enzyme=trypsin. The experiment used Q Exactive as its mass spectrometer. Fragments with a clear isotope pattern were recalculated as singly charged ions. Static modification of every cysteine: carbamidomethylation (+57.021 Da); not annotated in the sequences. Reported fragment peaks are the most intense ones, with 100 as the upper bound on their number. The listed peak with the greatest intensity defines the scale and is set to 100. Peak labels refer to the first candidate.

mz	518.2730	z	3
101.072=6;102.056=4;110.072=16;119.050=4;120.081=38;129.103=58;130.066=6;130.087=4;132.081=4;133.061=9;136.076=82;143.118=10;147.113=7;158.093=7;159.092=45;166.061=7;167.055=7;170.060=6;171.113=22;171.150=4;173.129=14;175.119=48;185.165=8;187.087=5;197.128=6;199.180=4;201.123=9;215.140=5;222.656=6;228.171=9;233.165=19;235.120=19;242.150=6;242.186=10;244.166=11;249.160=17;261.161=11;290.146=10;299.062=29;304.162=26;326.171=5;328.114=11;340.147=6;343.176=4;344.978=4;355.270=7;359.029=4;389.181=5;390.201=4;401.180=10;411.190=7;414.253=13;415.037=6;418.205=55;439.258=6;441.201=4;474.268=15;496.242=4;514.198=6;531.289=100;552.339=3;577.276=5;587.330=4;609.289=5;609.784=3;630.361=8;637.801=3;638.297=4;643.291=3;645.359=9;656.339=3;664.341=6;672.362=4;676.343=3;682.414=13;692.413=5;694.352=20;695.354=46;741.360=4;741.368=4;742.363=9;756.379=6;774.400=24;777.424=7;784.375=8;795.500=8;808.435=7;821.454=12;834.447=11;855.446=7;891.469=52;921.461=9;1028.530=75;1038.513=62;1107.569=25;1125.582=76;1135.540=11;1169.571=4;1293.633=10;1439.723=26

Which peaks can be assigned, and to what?
175.12  y1 +R
304.16  y2 +E
474.27  y4 +GL
630.36  y6 +GV
777.42  y7 +F
834.45  y8 +G
891.47  y9 +G
1028.53  y10 +H
1125.58  y11 +P
656.34  y12++ +W
1439.72  y14 +GA
171.11  b2 +LG
242.15  b3 +A
158.09  y1-NH3
1107.57  y11-H2O
143.12  a2
102.06  immonium E
110.07  immonium H
120.08  immonium F
159.09  immonium W

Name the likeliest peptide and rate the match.
LGAWPHGGFGVGLER (fairly high, 95%)

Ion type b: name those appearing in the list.
b2 and b3.

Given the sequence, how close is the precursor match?
The calculated m/z comes out at 518.2722, for an error of +1.6 ppm.